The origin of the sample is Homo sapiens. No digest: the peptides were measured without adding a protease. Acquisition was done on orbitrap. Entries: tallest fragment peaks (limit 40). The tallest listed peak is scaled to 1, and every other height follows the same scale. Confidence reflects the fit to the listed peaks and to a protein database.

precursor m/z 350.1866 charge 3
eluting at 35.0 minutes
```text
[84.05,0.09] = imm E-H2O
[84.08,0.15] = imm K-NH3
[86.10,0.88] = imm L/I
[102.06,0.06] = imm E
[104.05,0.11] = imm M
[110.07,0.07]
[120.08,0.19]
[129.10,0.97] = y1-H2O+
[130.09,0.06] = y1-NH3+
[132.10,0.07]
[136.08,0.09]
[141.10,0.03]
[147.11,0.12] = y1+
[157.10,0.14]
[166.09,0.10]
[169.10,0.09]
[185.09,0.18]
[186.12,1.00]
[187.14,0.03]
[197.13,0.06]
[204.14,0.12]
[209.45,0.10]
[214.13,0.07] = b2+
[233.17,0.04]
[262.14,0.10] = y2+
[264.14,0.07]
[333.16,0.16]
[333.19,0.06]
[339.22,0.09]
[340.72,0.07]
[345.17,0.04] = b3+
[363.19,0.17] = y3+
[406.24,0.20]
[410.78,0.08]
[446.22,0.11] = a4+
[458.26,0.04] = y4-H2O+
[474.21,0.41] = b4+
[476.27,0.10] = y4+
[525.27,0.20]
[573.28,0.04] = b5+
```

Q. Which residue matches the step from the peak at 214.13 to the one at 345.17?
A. The distance between the peaks is 131.04, which fits the residue mass of methionine (M), 131.04.

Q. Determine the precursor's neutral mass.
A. From (m/z − 1.00728) × 3 we get 1047.538 Da.

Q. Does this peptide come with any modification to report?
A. No modifications to list.

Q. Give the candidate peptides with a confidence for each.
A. GRMEVLTDK
Certainty: 99%

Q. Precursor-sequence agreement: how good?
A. The expected m/z is 350.1867, making the error -0.3 ppm.